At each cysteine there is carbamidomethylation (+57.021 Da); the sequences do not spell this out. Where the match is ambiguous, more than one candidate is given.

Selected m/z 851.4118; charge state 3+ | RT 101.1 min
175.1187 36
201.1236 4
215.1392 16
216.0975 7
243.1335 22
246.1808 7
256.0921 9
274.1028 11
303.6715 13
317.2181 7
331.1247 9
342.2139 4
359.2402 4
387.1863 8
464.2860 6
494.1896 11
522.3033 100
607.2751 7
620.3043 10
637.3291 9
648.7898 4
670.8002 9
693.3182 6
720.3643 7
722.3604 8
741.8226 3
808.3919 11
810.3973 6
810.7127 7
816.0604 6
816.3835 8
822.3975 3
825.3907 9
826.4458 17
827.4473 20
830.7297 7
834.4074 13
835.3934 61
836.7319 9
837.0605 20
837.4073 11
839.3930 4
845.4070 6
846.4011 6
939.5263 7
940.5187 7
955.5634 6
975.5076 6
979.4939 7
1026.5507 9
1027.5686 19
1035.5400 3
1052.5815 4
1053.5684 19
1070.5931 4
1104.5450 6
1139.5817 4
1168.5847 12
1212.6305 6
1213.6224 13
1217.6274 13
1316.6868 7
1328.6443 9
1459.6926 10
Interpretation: LGDRVQLVGDDFFVTNTDYLAR with a potassium ion in place of a proton (+37.956 Da) (unlocalised) (tentative, 40%)
Assigned peaks:
175.1187 36 y1
201.1236 4 unassigned
215.1392 16 unassigned
216.0975 7 unassigned
243.1335 22 unassigned
246.1808 7 unassigned
256.0921 9 unassigned
274.1028 11 unassigned
303.6715 13 unassigned
317.2181 7 unassigned
331.1247 9 int. NTD
342.2139 4 y3-17
359.2402 4 y3
387.1863 8 unassigned
464.2860 6 unassigned
494.1896 11 int. NTDY
522.3033 100 y4
607.2751 7 unassigned
620.3043 10 y5-17
637.3291 9 y5
648.7898 4 unassigned
670.8002 9 unassigned
693.3182 6 unassigned
720.3643 7 y6-18
722.3604 8 unassigned
741.8226 3 y12-17^2
808.3919 11 unassigned
810.3973 6 unassigned
810.7127 7 unassigned
816.0604 6 unassigned
816.3835 8 unassigned
822.3975 3 unassigned
825.3907 9 unassigned
826.4458 17 unassigned
827.4473 20 unassigned
830.7297 7 unassigned
834.4074 13 y7-18
835.3934 61 y7-17
836.7319 9 unassigned
837.0605 20 unassigned
837.4073 11 unassigned
839.3930 4 unassigned
845.4070 6 precursor-18^3
846.4011 6 unassigned
939.5263 7 unassigned
940.5187 7 unassigned
955.5634 6 unassigned
975.5076 6 unassigned
979.4939 7 unassigned
1026.5507 9 unassigned
1027.5686 19 unassigned
1035.5400 3 unassigned
1052.5815 4 unassigned
1053.5684 19 b10
1070.5931 4 unassigned
1104.5450 6 unassigned
1139.5817 4 unassigned
1168.5847 12 unassigned
1212.6305 6 unassigned
1213.6224 13 unassigned
1217.6274 13 unassigned
1316.6868 7 unassigned
1328.6443 9 unassigned
1459.6926 10 unassigned

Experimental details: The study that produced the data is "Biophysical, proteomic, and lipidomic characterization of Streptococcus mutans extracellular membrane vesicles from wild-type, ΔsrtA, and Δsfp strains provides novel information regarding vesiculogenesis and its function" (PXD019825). The analysed material came from Streptococcus mutans serotype C. Experimental condition: material: cytoplasmic membrane; medium: Terleckyj defined medium; genotype: wild type. Protein digestion was performed with trypsin. Run on Q Exactive HF.